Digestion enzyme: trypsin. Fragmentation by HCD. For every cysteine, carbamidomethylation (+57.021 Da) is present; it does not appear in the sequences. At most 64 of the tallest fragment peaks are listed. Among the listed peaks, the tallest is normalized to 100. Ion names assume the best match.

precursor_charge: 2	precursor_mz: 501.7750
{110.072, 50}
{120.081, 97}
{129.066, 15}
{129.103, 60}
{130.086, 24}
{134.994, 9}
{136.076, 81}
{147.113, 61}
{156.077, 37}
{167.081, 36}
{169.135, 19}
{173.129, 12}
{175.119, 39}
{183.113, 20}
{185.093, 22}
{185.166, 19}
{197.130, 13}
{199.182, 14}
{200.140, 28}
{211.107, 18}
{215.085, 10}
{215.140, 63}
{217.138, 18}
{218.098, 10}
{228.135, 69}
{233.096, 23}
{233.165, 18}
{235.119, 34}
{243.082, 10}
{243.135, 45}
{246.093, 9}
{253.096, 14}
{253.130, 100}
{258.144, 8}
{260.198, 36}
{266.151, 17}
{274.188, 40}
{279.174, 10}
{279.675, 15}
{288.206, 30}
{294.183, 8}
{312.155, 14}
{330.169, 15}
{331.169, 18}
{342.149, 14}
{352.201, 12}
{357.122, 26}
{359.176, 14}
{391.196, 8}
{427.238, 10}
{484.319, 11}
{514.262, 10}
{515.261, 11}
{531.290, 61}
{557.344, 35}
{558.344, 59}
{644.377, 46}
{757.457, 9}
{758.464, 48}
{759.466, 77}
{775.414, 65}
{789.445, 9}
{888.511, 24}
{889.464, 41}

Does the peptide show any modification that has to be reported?
No, none.

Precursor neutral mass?
Using (m/z − 1.00728) × 2, the mass is 1001.535 Da.

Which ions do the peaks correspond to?
175.119: y1; 200.140: a2; 211.107: b2-NH3; 228.135: b2; 266.151: y4 2+; 288.206: y2; 342.149: b3-NH3; 359.176: b3; 514.262: y4-NH3; 531.290: y4; 644.377: y5; 775.414: y6; 889.464: y7

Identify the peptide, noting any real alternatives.
LNMINEIR [99%]

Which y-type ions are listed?
y1, y2, y4, y5, y6 and y7.

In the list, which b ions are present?
b2 and b3.

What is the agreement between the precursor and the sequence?
The theoretical value, m/z 501.7737, yields a relative error of +2.6 ppm.